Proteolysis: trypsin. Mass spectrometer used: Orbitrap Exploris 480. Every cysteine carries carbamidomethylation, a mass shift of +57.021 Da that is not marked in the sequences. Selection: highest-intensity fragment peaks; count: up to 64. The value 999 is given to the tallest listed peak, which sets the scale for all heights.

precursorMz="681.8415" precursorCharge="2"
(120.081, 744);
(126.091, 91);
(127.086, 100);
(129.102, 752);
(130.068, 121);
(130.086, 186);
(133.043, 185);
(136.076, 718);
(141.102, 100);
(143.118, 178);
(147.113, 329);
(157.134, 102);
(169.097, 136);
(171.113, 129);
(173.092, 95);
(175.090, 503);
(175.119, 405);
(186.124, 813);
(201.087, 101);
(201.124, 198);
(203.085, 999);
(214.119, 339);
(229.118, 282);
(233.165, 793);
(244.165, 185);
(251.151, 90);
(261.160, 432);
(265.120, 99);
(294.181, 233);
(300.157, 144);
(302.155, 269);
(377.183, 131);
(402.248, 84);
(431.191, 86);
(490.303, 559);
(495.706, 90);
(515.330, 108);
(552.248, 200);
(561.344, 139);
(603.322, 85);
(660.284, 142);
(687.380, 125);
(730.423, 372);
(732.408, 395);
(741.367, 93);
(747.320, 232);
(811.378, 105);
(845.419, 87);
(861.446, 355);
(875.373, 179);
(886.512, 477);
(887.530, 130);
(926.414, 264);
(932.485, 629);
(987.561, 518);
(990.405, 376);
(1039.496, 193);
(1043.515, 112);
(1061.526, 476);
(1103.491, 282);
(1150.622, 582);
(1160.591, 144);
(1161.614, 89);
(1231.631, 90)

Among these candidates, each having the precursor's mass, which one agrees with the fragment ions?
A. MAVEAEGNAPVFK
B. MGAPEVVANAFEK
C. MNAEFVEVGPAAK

MAVEAEGNAPVFK, candidate A.

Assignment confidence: 0.99
Fragment ions: 120.08 [F immonium] | 129.10 [y1-H2O] | 130.09 [y1-NH3] | 147.11 [y1] | 175.09 [a2] | 203.09 [b2] | 294.18 [y2] | 300.16 [int AVE] | 302.16 [b3] | 431.19 [b4] | 490.30 [y4] | 561.34 [y5] | 732.41 [y7] | 861.45 [y8] | 932.49 [y9] | 1043.52 [y10-H2O] | 1061.53 [y10] | 1160.59 [y11] | 1231.63 [y12]